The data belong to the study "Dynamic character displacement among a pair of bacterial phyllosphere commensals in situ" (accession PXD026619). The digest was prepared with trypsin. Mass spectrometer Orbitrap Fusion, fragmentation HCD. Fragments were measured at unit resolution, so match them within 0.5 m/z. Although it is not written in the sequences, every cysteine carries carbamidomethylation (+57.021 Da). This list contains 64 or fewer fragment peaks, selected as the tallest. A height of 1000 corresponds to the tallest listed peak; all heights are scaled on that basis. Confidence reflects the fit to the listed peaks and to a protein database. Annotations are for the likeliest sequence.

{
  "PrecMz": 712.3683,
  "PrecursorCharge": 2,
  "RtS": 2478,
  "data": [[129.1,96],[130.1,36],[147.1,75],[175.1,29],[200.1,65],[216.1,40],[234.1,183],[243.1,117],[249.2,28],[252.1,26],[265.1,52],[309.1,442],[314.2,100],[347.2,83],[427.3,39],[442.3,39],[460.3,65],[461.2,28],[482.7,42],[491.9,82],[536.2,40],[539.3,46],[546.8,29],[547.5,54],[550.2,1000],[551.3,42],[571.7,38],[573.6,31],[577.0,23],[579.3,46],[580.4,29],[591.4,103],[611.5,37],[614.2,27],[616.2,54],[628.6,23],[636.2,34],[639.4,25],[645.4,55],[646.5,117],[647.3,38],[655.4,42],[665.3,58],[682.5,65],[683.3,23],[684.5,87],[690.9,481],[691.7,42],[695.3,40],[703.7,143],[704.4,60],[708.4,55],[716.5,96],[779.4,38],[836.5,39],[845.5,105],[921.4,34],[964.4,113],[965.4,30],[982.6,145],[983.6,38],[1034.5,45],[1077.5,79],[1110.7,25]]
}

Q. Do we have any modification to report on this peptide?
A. Yes, it carries carbamylation on the N-terminus.

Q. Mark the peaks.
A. y(1) (147.1), y(2) (234.1), y(3) (347.2), y(4) (460.3), y(6) (645.4), y(7) (716.5), y(8) (845.5), y(9) (982.6), y(9)++ (491.9), y(10) (1110.7), y(11)++ (591.4), y(12)++ (655.4), b(2) (243.1), b(3) (314.2), b(5) (579.3), b(6) (708.4), b(7) (779.4), b(8) (836.5), b(9) (964.4), b(10) (1077.5), y(1)-H2O (129.1), y(2)-H2O (216.1), y(12)-H2O++ (646.5), y(4) iso1 (461.2), y(9) iso1 (983.6)

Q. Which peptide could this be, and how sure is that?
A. (carb)-AQAQHEAGQLLSK
P(correct): 90%

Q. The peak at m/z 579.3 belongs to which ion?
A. The signal at m/z 579.3 is annotated b(5): the first 5 residues (AQAQH), charge 1+.

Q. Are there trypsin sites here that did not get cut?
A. None.